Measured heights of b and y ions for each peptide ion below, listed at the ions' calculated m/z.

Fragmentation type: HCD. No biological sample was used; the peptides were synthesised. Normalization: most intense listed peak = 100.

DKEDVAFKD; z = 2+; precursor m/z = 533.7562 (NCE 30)
134.045	17	y1
244.129	45	b2
262.140	100	y2
373.172	34	b3
409.208	45	y3
467.237	10	b8++
476.243	81	y8++
480.245	44	y4
488.199	32	b4
579.314	24	y5
587.267	24	b5
658.304	40	b6
694.341	46	y6
805.373	99	b7
823.383	98	y7

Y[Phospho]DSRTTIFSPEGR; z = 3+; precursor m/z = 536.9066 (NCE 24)
229.622	44	y4++
232.140	6	y2
273.138	23	y5++
346.672	25	y6++
359.064	3	b2
361.183	4	y3
402.650	8	b6++
403.214	1	y7++
458.236	100	y4
459.192	4	b7++
504.261	1	y9++
532.726	15	b8++
545.268	77	y5
576.242	19	b9++
625.828	4	y11++
692.336	92	y6
703.245	2	b5
804.292	30	b6
917.376	42	b7
1064.445	19	b8
1151.477	2	b9

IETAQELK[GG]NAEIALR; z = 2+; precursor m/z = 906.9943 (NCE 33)
175.119	30	y1
243.134	44	b2
288.203	14	y2
344.182	26	b3
359.240	46	y3
415.219	10	b4
472.324	32	y4
514.796	6	y8++
543.277	12	b5
601.367	24	y5
699.889	5	y11++
735.407	8	y12++
785.404	7	b7
785.931	7	y13++
786.447	100	y7
850.452	15	y14++
1027.542	5	b8
1028.585	89	y8
1141.669	74	y9
1270.711	86	y10
1398.770	37	y11
1469.807	16	y12
1570.855	14	y13

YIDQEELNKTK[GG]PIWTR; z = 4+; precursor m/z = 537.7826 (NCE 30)
175.119	8	y1
231.627	1	y3++
276.167	14	y2
277.155	25	b2
336.695	27	y5++
392.182	6	b3
457.764	6	y6++
462.246	71	y3
508.288	4	y7++
520.240	7	b4
572.335	18	y8++
575.330	14	y4
617.801	2	b10++
624.659	10	y14+++
624.988	6	b14+++
629.357	40	y9++
649.283	10	b5
662.353	3	y15+++
672.383	100	y5
685.899	36	y10++
750.420	30	y11++
778.325	6	b6
814.941	41	y12++
878.971	4	y13++
891.409	1	b7
914.521	7	y6
936.484	7	y14++
936.978	7	b14++
1015.568	9	y7
1143.663	2	y8

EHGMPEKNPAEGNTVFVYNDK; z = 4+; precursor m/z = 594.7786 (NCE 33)
147.113	13	y1
262.140	14	y2
267.109	29	b2
319.661	1	y5++
324.130	17	b3
376.183	22	y3
393.195	3	y6++
455.171	19	b4
462.206	2	b8++
498.221	8	b14+++
539.246	61	y4
546.251	7	b10++
610.772	7	b11++
638.314	31	y5
639.283	15	b12++
681.266	4	b6
696.304	9	b13++
746.828	9	b14++
785.383	100	y6
809.361	2	b7
884.451	6	y7
923.404	2	b8
1020.457	6	b9

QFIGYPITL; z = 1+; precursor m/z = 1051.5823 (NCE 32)
132.102	2	y1
233.150	44	y2
276.134	58	b2
346.234	5	y3
389.218	32	b3
443.286	100	y4
446.240	32	b4
606.350	11	y5
609.303	15	b5
706.356	4	b6